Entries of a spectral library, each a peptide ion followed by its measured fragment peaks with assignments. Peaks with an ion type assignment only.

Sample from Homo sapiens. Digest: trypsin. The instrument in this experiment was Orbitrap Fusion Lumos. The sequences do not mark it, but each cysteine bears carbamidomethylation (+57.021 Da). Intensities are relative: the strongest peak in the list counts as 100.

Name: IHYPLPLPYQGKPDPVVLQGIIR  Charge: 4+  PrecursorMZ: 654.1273
175.118 31 y1
185.164 26 internal VL-CO
213.159 64 internal VL
251.150 50 b2
414.214 99 b3
458.309 74 y4
586.370 76 y5
624.352 100 b5
699.453 83 y6
798.517 60 y7
834.486 57 b7
841.992 33 y15(2+)
994.638 60 y9
1206.711 74 y11
Estimated confidence: secure

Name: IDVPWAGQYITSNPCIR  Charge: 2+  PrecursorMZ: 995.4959
229.117 15 b2
256.144 37 internal PW-CO
284.139 54 internal PW
355.176 32 internal PWA
545.283 35 y4
746.353 18 y6
831.900 29 y14(2+)
847.410 64 y7
960.494 52 y8
1123.551 50 y9
1251.612 15 y10
1308.633 99 y11
1379.668 100 y12
1662.793 21 y14
1663.809 28 y14 13C
Estimated confidence: secure

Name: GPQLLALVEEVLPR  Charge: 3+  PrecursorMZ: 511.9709
175.119 14 y1
272.172 77 y2
283.140 14 b3
385.257 54 y3
396.224 21 b4
484.323 60 y4
509.306 13 b5
580.347 56 b6
613.365 87 y5
665.435 15 a7
676.406 20 b7-NH3
693.428 49 b7
724.396 19 y6-H2O
742.409 100 y6
841.483 27 y7
Estimated confidence: secure

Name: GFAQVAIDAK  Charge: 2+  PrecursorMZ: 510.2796
120.081 38 immonium F
129.102 13 y1-H2O
147.113 11 y1
177.102 100 a2
200.103 24 internal AQ
205.097 45 b2
218.150 33 y2
276.134 16 b3
299.171 10 internal AQV
300.156 6 internal AID
333.177 26 y3
363.711 8 y7-H2O(2+)
370.209 5 internal AQVA
446.261 14 y4
517.298 56 y5
616.367 61 y6
727.399 22 y7-NH3
744.424 21 y7
815.461 45 y8
Estimated confidence: secure

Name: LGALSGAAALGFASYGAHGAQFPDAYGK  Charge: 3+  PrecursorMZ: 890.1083
171.113 45 b2
201.123 11 internal LS
204.134 25 y2
242.150 100 b3
329.183 21 internal GALS
367.198 26 y3
438.236 26 y4
650.318 64 y6
784.863 10 y15(2+)
797.386 19 y7
820.382 10 y16(2+)
922.428 42 y18(2+)
978.971 22 y19(2+)
979.471 33 y19(2+) 13C
1014.490 23 y20(2+)
1014.992 33 y20(2+) 13C
1050.008 25 y21(2+)
1053.507 32 y10
1114.039 23 y23(2+)
1157.555 28 y24(2+)
1190.566 27 y11
1261.603 11 y12
1318.628 27 y13
1481.698 15 y14
1568.729 21 y15
1639.753 15 y16
1843.861 21 y18
Estimated confidence: secure